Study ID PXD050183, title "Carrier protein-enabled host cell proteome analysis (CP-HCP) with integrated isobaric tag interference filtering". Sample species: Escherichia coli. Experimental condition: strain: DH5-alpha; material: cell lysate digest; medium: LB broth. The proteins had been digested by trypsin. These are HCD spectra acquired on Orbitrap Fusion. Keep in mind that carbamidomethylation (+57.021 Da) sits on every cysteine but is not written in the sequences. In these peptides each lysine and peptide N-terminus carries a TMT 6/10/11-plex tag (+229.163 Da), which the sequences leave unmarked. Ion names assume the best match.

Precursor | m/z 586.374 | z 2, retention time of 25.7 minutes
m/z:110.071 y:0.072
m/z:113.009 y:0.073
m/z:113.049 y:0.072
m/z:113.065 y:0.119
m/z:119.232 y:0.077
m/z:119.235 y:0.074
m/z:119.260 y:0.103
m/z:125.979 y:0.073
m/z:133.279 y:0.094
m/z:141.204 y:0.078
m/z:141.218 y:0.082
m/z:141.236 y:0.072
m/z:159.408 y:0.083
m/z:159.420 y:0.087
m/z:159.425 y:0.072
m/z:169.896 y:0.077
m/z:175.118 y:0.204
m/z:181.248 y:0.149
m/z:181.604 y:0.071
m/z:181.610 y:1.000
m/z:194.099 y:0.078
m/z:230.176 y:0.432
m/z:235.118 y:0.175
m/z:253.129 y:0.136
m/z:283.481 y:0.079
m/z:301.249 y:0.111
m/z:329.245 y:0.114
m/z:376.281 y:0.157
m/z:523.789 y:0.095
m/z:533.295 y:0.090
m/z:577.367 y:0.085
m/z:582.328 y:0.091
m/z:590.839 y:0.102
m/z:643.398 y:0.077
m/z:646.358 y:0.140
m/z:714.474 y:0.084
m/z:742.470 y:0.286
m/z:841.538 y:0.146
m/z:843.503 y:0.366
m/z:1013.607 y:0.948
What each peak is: 843.503 -> y9, 742.470 -> b6, 175.118 -> y1, 841.538 -> b7, 329.245 -> b1, 301.249 -> a1, 577.367 -> p-H2O^2, 714.474 -> a6, 643.398 -> b5
Match: VSIGGVVVGR
Posterior probability: 0.99
Theoretical neutral mass: 1170.7287 Da
Backbone bonds with an ion: 5 of 9
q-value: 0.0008
Protein: Intermembrane phospholipid transport system binding protein MlaD (mlaD, P64605)
Residues: 58-67
Taxon: Escherichia coli
Termini: one end was not made by the enzyme